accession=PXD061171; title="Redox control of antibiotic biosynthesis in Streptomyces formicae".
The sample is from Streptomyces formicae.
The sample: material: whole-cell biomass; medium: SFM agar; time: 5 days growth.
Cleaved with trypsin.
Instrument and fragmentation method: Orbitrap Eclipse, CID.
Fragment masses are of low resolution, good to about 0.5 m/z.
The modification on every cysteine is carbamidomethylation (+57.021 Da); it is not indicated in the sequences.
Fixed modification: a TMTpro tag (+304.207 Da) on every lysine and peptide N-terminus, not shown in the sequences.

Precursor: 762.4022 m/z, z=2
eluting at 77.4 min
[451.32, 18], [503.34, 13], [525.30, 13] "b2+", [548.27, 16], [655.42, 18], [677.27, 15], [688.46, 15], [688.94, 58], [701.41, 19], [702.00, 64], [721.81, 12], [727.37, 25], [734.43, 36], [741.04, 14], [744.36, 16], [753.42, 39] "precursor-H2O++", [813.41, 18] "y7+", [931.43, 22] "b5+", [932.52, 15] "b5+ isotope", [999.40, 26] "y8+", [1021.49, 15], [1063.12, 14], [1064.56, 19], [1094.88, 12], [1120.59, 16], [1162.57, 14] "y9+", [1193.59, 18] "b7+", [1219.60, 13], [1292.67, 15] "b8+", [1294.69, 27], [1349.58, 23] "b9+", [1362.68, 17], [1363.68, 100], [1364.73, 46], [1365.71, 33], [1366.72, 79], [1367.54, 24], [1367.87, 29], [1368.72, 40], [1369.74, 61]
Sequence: GYWGYYVVGR, probable
Monoisotopic mass: 1522.7893 Da
Error: +0.3 ppm
Intensity explained: 19%
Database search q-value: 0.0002
Neutral mass: 1522.790 Da
Order taken from the database: G4-Y5, Y6-V7